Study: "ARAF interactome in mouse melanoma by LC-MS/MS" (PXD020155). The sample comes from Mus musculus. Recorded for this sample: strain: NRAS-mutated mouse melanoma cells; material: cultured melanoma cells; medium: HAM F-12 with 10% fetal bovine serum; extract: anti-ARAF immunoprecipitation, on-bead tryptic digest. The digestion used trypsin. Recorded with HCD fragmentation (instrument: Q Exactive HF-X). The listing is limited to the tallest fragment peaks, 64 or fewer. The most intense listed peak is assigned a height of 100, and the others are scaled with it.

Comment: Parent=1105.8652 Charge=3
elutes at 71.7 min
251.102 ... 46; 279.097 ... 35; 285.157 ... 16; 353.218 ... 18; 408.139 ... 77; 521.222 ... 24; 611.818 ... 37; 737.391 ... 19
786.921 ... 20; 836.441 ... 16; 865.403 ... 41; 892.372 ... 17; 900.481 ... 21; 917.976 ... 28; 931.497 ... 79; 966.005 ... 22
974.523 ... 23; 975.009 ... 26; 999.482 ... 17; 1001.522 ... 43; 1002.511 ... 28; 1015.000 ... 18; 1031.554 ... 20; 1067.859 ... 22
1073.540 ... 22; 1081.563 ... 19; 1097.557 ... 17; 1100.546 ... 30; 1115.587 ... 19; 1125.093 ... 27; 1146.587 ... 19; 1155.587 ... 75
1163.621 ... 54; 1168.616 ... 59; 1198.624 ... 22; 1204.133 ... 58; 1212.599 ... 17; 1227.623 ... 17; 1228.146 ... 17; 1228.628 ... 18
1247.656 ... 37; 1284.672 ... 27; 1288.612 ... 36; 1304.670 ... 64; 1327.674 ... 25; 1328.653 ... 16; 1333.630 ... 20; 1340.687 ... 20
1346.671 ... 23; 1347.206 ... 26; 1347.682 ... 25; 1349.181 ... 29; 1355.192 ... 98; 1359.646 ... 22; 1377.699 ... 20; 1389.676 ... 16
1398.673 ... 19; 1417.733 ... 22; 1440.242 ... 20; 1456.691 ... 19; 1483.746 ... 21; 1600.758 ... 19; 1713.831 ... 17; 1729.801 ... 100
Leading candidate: DYEIENQNPLAS[Phospho]PTNTLLGSAKEQRYQR
ID confidence: strong, 90%
Chemical formula: C138H220N41O52P | Calculated monoisotopic mass: 3314.5569 Da | Intensity explained: 35% | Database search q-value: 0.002 | Protein match: FMR1-interacting protein NUFIP2 (Nufip2, Q5F2E7) | Location: 615-642 | Protein's organism: Mus musculus
Peak labels:
m/z 251.102: a2
m/z 279.097: b2
m/z 408.139: b3
m/z 521.222: b4
m/z 611.818: y10^2+
m/z 892.372: b7
m/z 931.497: y16^2+
m/z 966.005: y17-H3PO4^2+
m/z 1001.522: y18-H3PO4^2+
m/z 1015.000: y17^2+
m/z 1146.587: y20-H2O^2+
m/z 1155.587: y20^2+
m/z 1163.621: y21-H3PO4^2+
m/z 1212.599: y21^2+
m/z 1227.623: y22-H3PO4^2+
m/z 1284.672: y23-H3PO4^2+
m/z 1349.181: y24-H3PO4^2+
m/z 1389.676: y24-NH3^2+
m/z 1600.758: y27^2+